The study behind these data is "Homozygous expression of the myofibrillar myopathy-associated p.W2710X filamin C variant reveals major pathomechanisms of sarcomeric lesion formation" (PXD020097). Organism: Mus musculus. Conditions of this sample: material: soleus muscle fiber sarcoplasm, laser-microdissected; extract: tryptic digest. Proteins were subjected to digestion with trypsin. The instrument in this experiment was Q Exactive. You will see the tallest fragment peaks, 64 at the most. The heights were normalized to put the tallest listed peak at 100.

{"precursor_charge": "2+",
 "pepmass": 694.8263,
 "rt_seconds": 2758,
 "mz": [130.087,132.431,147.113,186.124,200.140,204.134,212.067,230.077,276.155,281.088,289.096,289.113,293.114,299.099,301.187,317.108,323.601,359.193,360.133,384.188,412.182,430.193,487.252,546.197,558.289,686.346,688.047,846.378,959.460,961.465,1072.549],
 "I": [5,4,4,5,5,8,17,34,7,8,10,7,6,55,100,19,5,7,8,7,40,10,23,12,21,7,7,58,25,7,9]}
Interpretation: (+57.02)-DGSLIC(+57.02)QAGEPGK (0.70)
Fragment matches: [(301.19, "y3"), (846.38, "y8"), (299.10, "b3-H2O"), (412.18, "b4-H2O"), (230.08, "b2"), (959.46, "y9"), (487.25, "y5"), (558.29, "y6"), (317.11, "b3"), (212.07, "b2-H2O"), (430.19, "b4"), (289.10, "internal C(+57.02)Q"), (1072.55, "y10"), (360.13, "internal C(+57.02)QA"), (204.13, "y2"), (686.35, "y7"), (289.11, "a3"), (186.12, "y2-H2O"), (130.09, "y1-NH3"), (147.11, "y1")]